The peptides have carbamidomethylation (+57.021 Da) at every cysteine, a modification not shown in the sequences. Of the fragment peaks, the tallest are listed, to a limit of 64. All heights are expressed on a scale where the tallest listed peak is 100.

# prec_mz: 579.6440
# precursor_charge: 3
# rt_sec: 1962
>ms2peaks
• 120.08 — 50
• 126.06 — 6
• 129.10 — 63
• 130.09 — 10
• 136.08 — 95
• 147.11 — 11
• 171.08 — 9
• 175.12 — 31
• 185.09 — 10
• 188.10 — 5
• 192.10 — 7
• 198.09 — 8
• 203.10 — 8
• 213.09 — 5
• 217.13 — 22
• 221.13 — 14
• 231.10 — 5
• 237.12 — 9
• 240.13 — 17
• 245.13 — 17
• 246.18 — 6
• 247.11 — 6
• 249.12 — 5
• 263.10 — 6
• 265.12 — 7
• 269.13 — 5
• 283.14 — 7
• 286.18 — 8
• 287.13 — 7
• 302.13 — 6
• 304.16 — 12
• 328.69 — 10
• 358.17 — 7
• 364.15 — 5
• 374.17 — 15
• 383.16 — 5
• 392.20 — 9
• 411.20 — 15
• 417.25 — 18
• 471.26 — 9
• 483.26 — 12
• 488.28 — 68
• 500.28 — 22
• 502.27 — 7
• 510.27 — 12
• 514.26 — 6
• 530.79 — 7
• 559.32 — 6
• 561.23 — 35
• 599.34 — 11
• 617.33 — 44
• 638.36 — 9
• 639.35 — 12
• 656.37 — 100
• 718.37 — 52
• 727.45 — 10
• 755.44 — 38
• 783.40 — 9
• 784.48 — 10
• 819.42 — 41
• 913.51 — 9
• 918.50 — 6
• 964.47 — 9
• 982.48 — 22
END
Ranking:
1) KLGSNVGVYTTEALER (firm)
Modified residues: none | Elemental formula: C75H125N21O26 | Theoretical neutral mass: 1735.9105 Da | Precursor error: -0.2 ppm | Intensity explained: 60% | Measured neutral mass: 1735.910 Da
Peak assignments:
136.08 imm Y
175.12 y1
185.09 TT-H2O internal
203.10 TT internal
237.12 YT-CO internal
247.11 YT-H2O internal
265.12 YT internal
287.13 y2-NH3
302.13 TEA internal
304.16 y2
328.69 b7++
358.17 GSNV internal
417.25 y3
471.26 y4-NH3
483.26 b5-NH3
488.28 y4
500.28 b5
617.33 y5
638.36 b7-H2O
639.35 b7-NH3
656.37 b7
718.37 y6
727.45 a8
755.44 b8
819.42 y7
918.50 b9
964.47 y8-H2O
982.48 y8

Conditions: Conditions of this sample: run type: standard. The technique used to fragment the peptides was HCD. Origin: chemical peptide synthesis.